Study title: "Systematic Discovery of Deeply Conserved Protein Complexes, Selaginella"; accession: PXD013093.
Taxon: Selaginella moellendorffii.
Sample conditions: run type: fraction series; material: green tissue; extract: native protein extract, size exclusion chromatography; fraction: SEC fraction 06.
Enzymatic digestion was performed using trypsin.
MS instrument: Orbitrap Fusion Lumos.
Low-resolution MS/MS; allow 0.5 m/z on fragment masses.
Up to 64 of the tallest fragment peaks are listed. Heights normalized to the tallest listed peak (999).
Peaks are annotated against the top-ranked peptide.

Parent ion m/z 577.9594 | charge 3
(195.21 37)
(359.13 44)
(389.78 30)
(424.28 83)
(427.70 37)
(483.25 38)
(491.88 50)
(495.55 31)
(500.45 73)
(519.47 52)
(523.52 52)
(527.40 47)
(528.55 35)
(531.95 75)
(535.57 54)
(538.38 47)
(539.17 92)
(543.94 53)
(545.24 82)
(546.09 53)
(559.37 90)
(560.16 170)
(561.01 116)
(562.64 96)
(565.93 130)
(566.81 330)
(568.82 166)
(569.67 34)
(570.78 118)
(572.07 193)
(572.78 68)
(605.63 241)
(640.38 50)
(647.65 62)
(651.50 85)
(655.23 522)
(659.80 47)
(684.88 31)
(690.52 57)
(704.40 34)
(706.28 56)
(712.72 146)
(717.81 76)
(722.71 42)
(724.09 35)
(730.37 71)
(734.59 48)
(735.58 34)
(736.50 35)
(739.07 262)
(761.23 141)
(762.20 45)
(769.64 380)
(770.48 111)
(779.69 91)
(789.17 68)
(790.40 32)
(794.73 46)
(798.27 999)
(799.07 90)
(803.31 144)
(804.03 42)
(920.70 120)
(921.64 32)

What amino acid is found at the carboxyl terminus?
The residue is arginine (R).

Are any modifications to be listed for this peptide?
None to report.

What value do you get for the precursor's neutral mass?
Mass (neutral) 1730.856 Da, computed as (m/z − 1.00728) × 3.

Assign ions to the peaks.
  359.13 y3 +PSR
  527.40 y5 +PA
  427.70 y8^2 +GNR
  491.88 y9^2 +Q
  605.63 y12^2 +GAV
  655.23 y13^2 +V
  712.72 y14^2 +D
  769.64 y15^2 +N
  798.27 y16^2 +G
  195.21 b2 +HG
  424.28 b4 +ND
  779.69 b16^2
  651.50 b7 or b13^2
  572.07 p-H2O^3

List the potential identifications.
HGNDVGAVQGNRPAPSR
Match confidence: 99%

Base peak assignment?
That's y16^2 at m/z 798.27, in other words the last 16 residues (GNDVGAVQGNRPAPSR), charge 2+.

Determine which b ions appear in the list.
b2, b4 and b16.

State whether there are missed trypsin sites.
No missed cleavages.

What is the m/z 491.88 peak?
m/z 491.88: y9^2, the last 9 residues (QGNRPAPSR), charge 2+.